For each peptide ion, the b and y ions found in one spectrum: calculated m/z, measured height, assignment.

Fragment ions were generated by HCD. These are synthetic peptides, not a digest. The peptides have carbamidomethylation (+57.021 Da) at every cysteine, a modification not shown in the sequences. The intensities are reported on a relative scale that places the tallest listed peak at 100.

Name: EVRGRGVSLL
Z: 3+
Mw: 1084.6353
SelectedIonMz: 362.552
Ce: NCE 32
mz_values: [132.102, 229.118, 245.186, 299.675, 328.185, 377.720, 385.219, 421.236, 442.241, 477.778, 754.432, 841.464]
intensity_values: [58, 2, 1, 6, 11, 12, 3, 100, 1, 7, 2, 8]
annotation: ["y1", "b2", "y2", "b5++", "b6++", "b7++", "b3", "b8++", "b4", "b9++", "b7", "b8"]

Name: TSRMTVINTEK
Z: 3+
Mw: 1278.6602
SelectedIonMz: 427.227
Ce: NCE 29
mz_values: [147.113, 173.098, 189.087, 238.618, 276.155, 289.142, 302.669, 338.676, 345.188, 377.203, 476.229, 491.246, 546.298, 577.276, 589.814, 604.330, 676.345, 703.398, 789.429, 804.446, 903.472]
intensity_values: [23, 4, 4, 1, 19, 9, 8, 1, 18, 35, 14, 100, 7, 83, 33, 97, 92, 13, 7, 4, 2]
annotation: ["y1", "b3++", "b2", "b4++", "y2", "b5++", "y5++", "b6++", "b3", "y3", "b4", "y4", "y9++", "b5", "y10++", "y5", "b6", "y6", "b7", "y7", "b8"]

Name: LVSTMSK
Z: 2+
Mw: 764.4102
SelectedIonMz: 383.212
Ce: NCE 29
mz_values: [147.113, 213.160, 234.145, 365.185, 466.233, 553.265, 652.333]
intensity_values: [100, 11, 42, 22, 19, 96, 31]
annotation: ["y1", "b2", "y2", "y3", "y4", "y5", "y6"]

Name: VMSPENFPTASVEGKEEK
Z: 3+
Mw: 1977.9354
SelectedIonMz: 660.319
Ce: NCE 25
mz_values: [147.113, 231.116, 276.155, 318.148, 587.801, 590.314, 661.335, 718.357, 719.357, 782.878, 831.404, 874.921, 905.457, 940.441, 976.495, 1077.542, 1174.595, 1321.663]
intensity_values: [1, 22, 1, 12, 5, 2, 4, 5, 3, 6, 58, 100, 3, 11, 1, 1, 9, 1]
annotation: ["y1", "b2", "y2", "b3", "y11++", "y5", "y12++", "y13++", "y6", "y14++", "y15++", "y16++", "y8", "y17++", "y9", "y10", "y11", "y12"]

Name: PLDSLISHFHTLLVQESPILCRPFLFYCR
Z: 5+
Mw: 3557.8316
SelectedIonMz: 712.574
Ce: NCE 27
mz_values: [175.119, 211.144, 326.171, 416.884, 454.579, 492.273, 498.213, 501.747, 525.296, 526.287, 547.951, 567.982, 574.298, 576.962, 610.996, 624.822, 639.371, 640.007, 659.813, 672.358, 681.364, 716.355, 733.380, 737.906, 772.897, 787.440, 821.423, 850.443, 851.470, 863.462, 864.939, 915.991, 929.461, 959.507, 993.490, 1002.487]
intensity_values: [3, 11, 5, 2, 4, 13, 2, 1, 8, 3, 44, 21, 3, 8, 18, 11, 3, 8, 10, 11, 25, 27, 3, 47, 12, 27, 100, 3, 15, 3, 22, 9, 20, 8, 7, 2]
annotation: ["y1", "b2", "b3", "b11+++", "b12+++", "b13+++", "y3", "y7++", "b14+++", "b5", "y12+++", "b15+++", "b10++", "y13+++", "b16+++", "b11++", "b6", "b17+++", "y9++", "b18+++", "b12++", "y10++", "y17+++", "b13++", "y11++", "b14++", "y12++", "y20+++", "b15++", "b8", "y13++", "b16++", "y14++", "b17++", "y15++", "y7"]

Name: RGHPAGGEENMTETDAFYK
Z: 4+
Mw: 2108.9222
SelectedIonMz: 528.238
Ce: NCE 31
mz_values: [147.113, 176.098, 214.130, 224.624, 260.143, 288.654, 310.176, 317.164, 335.821, 351.189, 372.682, 379.502, 381.686, 413.184, 437.203, 446.207, 448.242, 457.245, 487.727, 503.228, 519.279, 568.749, 576.300, 610.269, 633.322, 643.309, 744.356, 762.364, 873.399, 891.407, 974.447, 1005.450, 1105.487]
intensity_values: [10, 2, 3, 2, 4, 3, 17, 8, 1, 45, 2, 1, 27, 3, 3, 48, 1, 9, 1, 100, 10, 8, 4, 6, 4, 10, 28, 8, 28, 10, 20, 9, 1]
annotation: ["y1", "b3++", "b2", "b4++", "b5++", "b6++", "y2", "b7++", "b10+++", "b3", "y6++", "b11+++", "b8++", "b12+++", "y7++", "b9++", "b4", "y3", "y8++", "b10++", "b5", "b11++", "b6", "y10++", "b7", "y5", "y6", "b8", "y7", "b9", "y8", "b10", "y9"]

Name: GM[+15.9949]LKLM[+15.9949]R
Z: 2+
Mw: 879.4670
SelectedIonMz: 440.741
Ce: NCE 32
mz_values: [175.119, 205.064, 280.167, 282.170, 318.148, 322.154, 338.712, 412.230, 435.238, 559.327, 563.333, 676.417]
intensity_values: [34, 100, 1, 21, 15, 17, 51, 19, 84, 5, 77, 73]
annotation: ["y1", "b2", "b5++", "y4++", "b3", "y2", "y5++", "y6++", "y3", "b5", "y4", "y5"]

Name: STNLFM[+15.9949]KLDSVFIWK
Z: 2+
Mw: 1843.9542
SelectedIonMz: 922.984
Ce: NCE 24
mz_values: [147.113, 303.130, 333.192, 416.214, 446.276, 563.282, 593.345, 626.816, 692.413, 700.350, 710.318, 715.381, 756.892, 771.923, 779.445, 828.945, 838.413, 849.932, 879.468, 894.472, 951.497, 1007.556, 1066.524, 1135.651, 1252.624, 1282.686, 1399.693, 1429.755, 1512.777, 1698.856]
intensity_values: [19, 17, 100, 20, 23, 11, 23, 8, 7, 18, 14, 10, 11, 13, 22, 23, 8, 15, 8, 20, 11, 17, 22, 17, 13, 17, 16, 14, 44, 9]
annotation: ["y1", "b3", "y2", "b4", "y3", "b5", "y4", "b11++", "y5", "b12++", "b6", "y11++", "b13++", "y12++", "y6", "y13++", "b7", "b14++", "y14++", "y7", "b8", "y8", "b9", "y9", "b11", "y10", "b12", "y11", "b13", "b14"]